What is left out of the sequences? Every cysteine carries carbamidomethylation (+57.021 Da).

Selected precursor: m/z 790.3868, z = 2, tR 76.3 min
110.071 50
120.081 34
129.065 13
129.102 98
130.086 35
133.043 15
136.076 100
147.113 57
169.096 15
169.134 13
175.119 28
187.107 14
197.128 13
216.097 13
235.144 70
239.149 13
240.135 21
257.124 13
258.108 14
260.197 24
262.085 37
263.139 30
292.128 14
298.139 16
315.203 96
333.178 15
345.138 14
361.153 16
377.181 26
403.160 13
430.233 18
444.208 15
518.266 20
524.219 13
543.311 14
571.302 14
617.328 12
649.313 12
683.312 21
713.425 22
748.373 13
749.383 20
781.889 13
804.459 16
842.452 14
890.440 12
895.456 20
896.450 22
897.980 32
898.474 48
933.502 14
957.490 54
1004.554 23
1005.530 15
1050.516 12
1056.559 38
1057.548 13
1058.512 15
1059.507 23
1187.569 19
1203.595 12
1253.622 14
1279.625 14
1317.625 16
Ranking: {"YVNM[Oxidation]VEN[Deamidated]GILDPAK": "high"}
Mods: oxidation on M4 and deamidation on N7
Chemical formula: C69H110N16O24S
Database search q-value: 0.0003
Precursor neutral mass: 1578.759 Da
Residues whose order the peaks leave open: Y1-V2, E6-N7, G8-I9, P12-A13
Peak annotations: [(129.102, "y1-H2O"), (130.086, "y1-NH3"), (136.076, "Y immonium"), (147.113, "y1"), (235.144, "a2"), (263.139, "b2"), (315.203, "y3"), (361.153, "int. VNM[Oxidation]"), (377.181, "b3"), (430.233, "y4"), (524.219, "b4"), (543.311, "y5"), (713.425, "y7"), (957.490, "y9"), (1056.559, "y10"), (1203.595, "y11"), (1317.625, "y12")]

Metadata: The digesting enzyme was trypsin.